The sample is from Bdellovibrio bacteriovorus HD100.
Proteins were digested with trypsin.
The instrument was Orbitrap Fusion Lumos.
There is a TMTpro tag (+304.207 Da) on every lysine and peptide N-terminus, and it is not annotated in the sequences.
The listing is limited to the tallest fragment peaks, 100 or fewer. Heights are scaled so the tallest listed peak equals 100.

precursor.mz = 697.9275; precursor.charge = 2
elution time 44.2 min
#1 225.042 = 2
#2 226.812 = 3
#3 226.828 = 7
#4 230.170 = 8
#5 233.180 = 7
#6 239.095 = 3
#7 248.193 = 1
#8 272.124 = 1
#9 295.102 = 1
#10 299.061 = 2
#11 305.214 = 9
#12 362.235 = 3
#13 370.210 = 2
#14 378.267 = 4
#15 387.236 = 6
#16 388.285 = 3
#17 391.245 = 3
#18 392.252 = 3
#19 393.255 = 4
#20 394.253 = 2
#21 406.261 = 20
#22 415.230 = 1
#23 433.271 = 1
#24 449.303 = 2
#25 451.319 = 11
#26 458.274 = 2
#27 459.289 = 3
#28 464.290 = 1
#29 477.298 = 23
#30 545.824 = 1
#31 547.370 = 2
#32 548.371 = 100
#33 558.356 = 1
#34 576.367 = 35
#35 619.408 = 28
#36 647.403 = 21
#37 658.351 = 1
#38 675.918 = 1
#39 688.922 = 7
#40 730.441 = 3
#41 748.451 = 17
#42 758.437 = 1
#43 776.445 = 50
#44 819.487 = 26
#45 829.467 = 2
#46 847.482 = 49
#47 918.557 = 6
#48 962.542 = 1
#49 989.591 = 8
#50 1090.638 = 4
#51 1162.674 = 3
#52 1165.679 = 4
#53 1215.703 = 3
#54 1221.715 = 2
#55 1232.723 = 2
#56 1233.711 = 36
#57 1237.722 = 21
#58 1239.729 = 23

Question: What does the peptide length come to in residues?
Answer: 8 residues long.

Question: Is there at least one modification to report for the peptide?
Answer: No, there is none to report.

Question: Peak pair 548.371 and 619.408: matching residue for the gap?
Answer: The residue matching the gap of 71.037 is alanine (A), residue mass 71.037.

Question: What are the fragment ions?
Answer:
int AEA	272.124
tag ion	305.214
a1	378.267
b1	406.261
a2	449.303
y1	451.319
b2-H2O	459.289
b2	477.298
y2	548.371
b3-H2O	558.356
b3	576.367
y3	619.408
b4	647.403
parent-H2O^2	688.922
y4-H2O	730.441
y4	748.451
b5-H2O	758.437
b5	776.445
y5	819.487
b6-H2O	829.467
b6	847.482
y6	918.557
y7	989.591

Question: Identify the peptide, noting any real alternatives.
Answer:
#1 TAVAEAPK (0.99)

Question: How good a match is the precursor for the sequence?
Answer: Theoretical m/z = 697.9286, thus error = -1.5 ppm.